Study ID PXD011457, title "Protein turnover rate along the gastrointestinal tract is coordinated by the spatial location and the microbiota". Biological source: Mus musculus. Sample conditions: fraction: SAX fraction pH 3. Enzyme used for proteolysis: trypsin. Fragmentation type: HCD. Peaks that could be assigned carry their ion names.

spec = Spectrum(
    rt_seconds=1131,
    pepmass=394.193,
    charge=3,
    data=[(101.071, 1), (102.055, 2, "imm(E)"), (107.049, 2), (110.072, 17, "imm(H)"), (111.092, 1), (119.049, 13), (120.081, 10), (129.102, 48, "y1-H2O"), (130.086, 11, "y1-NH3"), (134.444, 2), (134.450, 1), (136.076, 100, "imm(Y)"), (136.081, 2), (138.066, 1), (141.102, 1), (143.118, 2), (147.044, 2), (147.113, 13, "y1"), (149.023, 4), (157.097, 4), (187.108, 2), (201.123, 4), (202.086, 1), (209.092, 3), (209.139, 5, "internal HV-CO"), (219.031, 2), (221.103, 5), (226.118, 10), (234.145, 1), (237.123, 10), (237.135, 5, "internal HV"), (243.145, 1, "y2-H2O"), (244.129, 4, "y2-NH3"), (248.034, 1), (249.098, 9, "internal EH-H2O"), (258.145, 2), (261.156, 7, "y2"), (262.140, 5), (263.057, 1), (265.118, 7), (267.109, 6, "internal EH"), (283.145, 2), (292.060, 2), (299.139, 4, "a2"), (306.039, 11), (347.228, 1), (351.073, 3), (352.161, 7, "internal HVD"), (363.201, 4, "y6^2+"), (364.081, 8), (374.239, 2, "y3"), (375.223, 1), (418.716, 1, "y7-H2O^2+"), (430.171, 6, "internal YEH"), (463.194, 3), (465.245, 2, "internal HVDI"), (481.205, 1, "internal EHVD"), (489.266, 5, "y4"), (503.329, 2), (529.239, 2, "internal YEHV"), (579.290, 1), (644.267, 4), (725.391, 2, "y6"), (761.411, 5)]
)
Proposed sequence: YYEHVDINK (99%)
Modifications: none
Monoisotopic mass: 1179.5560 Da
Matched intensity: 64%
Order taken from the database: Y1-E3, H4-V5